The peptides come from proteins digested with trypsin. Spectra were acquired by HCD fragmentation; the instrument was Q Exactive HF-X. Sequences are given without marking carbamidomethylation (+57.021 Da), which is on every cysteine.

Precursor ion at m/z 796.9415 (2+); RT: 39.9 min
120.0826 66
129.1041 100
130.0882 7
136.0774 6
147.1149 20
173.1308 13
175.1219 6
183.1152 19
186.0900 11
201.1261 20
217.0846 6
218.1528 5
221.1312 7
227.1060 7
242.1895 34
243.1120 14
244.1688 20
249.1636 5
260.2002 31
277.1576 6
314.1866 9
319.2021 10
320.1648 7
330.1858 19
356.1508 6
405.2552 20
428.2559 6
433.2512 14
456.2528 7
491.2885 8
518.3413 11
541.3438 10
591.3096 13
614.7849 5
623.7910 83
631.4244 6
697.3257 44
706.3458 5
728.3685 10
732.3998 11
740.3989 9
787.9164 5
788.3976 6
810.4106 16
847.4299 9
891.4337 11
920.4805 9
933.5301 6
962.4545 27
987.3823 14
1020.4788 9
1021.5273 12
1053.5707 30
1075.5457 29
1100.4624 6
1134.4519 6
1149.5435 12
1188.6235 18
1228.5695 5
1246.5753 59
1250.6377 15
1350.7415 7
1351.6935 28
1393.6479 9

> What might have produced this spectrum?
{"LKYLIDDGQEVTAK": 0.99}

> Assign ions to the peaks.
129.1041,y1-H2O
130.0882,y1-NH3
136.0774,immonium Y
147.1149,y1
201.1261,y2-NH3
218.1528,y2
242.1895,b2
319.2021,y3
405.2552,b3
518.3413,b4
631.4244,b5
732.3998,y7
740.3989,y13(2+)
847.4299,y8
962.4545,y9
1075.5457,y10
1188.6235,y11
1351.6935,y12

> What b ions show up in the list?
b2, b3, b4 and b5.

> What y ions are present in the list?
y1, y2, y3, y7, y8, y9, y10, y11, y12 and y13.